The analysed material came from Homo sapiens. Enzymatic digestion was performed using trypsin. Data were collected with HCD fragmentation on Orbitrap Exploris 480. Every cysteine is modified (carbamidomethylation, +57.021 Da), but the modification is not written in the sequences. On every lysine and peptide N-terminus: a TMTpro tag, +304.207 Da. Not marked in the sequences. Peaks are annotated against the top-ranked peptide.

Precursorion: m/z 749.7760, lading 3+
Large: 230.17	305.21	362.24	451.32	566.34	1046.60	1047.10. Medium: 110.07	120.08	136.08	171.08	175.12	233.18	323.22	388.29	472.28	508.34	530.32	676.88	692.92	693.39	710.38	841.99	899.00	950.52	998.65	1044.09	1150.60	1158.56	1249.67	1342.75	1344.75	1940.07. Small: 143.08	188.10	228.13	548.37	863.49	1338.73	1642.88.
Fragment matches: 451.32: y1 +K | 566.34: y2 +N[Deamidated] | 998.65: y3 +K | 692.92: y7 2+ | 362.24: b1 +G | 530.32: b3 +PA | 693.39: b4 +Y | 863.49: b6 +GL | 950.52: b7 +S | 1150.60: b9 +AE | 1249.67: b10 +V | 899.00: b12 2+ +KN[Deamidated] | 136.08: immonium Y | 305.21: tag ion
Rank 1: GPAYGLSAEVKN[Deamidated]K
Posterior probability: 99%
Competing matches: none close
Modified residues: deamidation on N12
Calculated monoisotopic mass: 2246.3092 Da
Mass error: -1.4 ppm
Intensity explained: 41%
Protein: Calponin-1 (CNN1, P51911)
Position in protein: 9-21
Protein's organism: Homo sapiens
Order not fixed by the main ion series: P2-A3, G5-L6, A8-E9